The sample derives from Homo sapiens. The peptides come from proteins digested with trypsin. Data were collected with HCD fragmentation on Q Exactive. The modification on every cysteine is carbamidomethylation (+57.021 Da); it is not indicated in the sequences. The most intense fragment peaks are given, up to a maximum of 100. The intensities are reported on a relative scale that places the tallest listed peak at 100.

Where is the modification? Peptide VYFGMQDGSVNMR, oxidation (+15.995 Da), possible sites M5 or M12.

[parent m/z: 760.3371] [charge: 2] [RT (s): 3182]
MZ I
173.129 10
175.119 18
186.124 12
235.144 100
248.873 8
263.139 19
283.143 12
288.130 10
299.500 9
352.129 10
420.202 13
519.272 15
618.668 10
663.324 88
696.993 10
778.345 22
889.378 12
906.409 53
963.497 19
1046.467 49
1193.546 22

y6+ at 663.324, y7+ at 778.345 and y8+ at 906.409 can be explained by M5 but not by M12. The modification lies on M5, hence VYFGM[Oxidation]QDGSVNMR.

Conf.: secure, 99%
Peak assignments:
ion	m/z
y1+	175.119
a2+	235.144
b2+	263.139
y3+	420.202
y4+	519.272
y6+	663.324
y7+	778.345
y8-NH3+	889.378
y8+	906.409
y10-CH4SO+	1046.467